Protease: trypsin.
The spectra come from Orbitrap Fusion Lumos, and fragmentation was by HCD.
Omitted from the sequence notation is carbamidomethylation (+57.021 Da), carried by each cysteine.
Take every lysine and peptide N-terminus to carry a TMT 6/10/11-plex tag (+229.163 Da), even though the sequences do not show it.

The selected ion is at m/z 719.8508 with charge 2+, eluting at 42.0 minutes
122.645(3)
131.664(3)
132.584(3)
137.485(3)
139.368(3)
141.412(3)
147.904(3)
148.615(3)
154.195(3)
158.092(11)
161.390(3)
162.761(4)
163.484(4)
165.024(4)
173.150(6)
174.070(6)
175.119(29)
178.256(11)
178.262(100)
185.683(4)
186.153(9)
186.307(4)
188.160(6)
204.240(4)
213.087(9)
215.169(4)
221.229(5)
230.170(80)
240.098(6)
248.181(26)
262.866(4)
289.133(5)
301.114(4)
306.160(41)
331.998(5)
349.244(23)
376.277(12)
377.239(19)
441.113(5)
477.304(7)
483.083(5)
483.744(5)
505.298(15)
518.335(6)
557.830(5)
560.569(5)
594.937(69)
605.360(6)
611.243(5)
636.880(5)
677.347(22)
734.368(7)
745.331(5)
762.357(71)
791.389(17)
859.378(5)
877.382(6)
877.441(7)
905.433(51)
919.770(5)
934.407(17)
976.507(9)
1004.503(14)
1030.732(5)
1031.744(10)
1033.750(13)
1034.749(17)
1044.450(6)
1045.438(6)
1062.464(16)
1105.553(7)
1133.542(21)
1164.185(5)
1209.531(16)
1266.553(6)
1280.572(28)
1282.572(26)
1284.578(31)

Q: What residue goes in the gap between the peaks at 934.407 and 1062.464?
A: For a gap of 128.057, the match is glutamine (Q), with residue mass 128.059.

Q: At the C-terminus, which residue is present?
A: R = arginine.

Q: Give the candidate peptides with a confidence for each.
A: FQGDGGNVEMR, confident

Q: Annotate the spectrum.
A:
- y1-NH3, 158.092
- y1, 175.119
- whole tag, 230.170
- y2-NH3, 289.133
- internal QGD, 301.114
- y2, 306.160
- a1, 349.244
- b1, 377.239
- a2, 477.304
- b2, 505.298
- b4, 677.347
- b5, 734.368
- y7-NH3, 745.331
- y7, 762.357
- b6, 791.389
- y8-H2O, 859.378
- y8, 877.382
- a7, 877.441
- b7, 905.433
- y9, 934.407
- a8, 976.507
- b8, 1004.503
- y10-H2O, 1044.450
- y10-NH3, 1045.438
- y10, 1062.464
- a9, 1105.553
- b9, 1133.542

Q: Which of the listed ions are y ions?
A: y1, y2, y7, y8, y9 and y10.

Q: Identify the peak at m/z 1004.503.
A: That's b8 at m/z 1004.503, in other words the first 8 residues (FQGDGGNV), charge 1+.

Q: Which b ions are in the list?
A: b1, b2, b4, b5, b6, b7, b8 and b9.

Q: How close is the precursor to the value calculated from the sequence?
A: The computed m/z is 719.8510; the error is therefore -0.2 ppm.